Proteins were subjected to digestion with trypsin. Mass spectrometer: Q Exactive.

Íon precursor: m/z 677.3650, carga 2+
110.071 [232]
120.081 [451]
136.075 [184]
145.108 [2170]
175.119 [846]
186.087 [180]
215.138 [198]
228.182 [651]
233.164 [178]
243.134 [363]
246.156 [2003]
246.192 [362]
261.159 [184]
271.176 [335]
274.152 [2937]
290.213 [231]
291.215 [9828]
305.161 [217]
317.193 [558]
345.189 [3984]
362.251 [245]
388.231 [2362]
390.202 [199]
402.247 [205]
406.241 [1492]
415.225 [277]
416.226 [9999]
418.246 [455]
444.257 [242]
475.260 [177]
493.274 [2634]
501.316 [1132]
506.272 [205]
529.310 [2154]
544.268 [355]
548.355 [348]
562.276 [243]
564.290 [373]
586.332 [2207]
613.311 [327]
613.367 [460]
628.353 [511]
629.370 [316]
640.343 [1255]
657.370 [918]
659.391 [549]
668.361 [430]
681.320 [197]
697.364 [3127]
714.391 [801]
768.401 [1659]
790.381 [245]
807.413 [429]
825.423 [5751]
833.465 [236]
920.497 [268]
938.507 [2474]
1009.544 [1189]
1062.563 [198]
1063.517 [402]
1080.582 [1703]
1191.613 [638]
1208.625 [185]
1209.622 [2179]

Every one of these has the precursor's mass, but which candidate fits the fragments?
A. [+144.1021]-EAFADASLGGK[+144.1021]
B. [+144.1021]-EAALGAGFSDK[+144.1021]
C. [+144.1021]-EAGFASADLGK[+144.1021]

Answer B: [+144.1021]-EAALGAGFSDK[+144.1021]. b and y ions matched in the spectrum: 6 for A, 18 for B and 6 for C.

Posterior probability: 99%
Explained peaks: 291.215 (y1), 406.241 (y2), 493.274 (y3), 640.343 (y4), 697.364 (y5), 768.401 (y6), 825.423 (y7), 938.507 (y8), 1009.544 (y9), 1080.582 (y10), 274.152 (b1), 345.189 (b2), 416.226 (b3), 529.310 (b4), 586.332 (b5), 657.370 (b6), 714.391 (b7), 1063.517 (b10), 475.260 (y3-H2O), 807.413 (y7-H2O), 920.497 (y8-H2O), 1062.563 (y10-H2O), 246.156 (a1), 317.193 (a2), 388.231 (a3), 501.316 (a4), 629.370 (a6), 668.361 (prec-H2O^2+), 186.087 (int(GAG)), 120.081 (immonium F), 145.108 (whole tag)